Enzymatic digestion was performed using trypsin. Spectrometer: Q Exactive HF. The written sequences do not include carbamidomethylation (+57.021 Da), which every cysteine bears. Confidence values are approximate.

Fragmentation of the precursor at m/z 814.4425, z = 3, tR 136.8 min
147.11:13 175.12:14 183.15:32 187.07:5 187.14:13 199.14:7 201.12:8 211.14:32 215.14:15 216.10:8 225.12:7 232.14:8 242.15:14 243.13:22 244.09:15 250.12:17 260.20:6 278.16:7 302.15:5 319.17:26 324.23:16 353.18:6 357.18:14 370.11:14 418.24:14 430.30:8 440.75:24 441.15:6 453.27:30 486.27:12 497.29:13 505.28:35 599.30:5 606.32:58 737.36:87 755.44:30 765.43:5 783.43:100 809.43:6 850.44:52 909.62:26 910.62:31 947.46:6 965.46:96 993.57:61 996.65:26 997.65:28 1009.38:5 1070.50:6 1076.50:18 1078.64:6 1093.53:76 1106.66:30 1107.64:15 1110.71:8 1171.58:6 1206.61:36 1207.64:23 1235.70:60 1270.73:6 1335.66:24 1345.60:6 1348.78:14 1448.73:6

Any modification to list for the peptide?
Negative.

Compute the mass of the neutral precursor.
M = (m/z − 1.00728) × 3 = 2440.306 Da.

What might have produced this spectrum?
1. TLRDPSLPLLELQDIMTSVSGR	99%

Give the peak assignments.
m/z 175.12: y1
m/z 183.15: LP-CO internal
m/z 187.14: a2
m/z 201.12: SL internal
m/z 211.14: LP internal
m/z 215.14: b2
m/z 216.10: QD-CO internal
m/z 225.12: LE-H2O internal
m/z 232.14: y2
m/z 242.15: LQ internal
m/z 243.13: LE internal
m/z 244.09: QD internal
m/z 302.15: y3-NH3
m/z 319.17: y3
m/z 324.23: LPL internal
m/z 357.18: LQD internal
m/z 418.24: y4
m/z 440.75: b8++
m/z 453.27: PLLE internal
m/z 486.27: b4
m/z 497.29: b9++
m/z 505.28: y5
m/z 606.32: y6
m/z 737.36: y7
m/z 755.44: a7
m/z 765.43: b7-H2O
m/z 783.43: b7
m/z 850.44: y8
m/z 947.46: y9-H2O
m/z 965.46: y9
m/z 993.57: b9
m/z 1076.50: y10-NH3
m/z 1093.53: y10
m/z 1106.66: b10
m/z 1206.61: y11
m/z 1235.70: b11
m/z 1335.66: y12
m/z 1348.78: b12
m/z 1448.73: y13

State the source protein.
Acetyl-CoA carboxylase 1 (ACACA, Q13085), residues 888 to 909.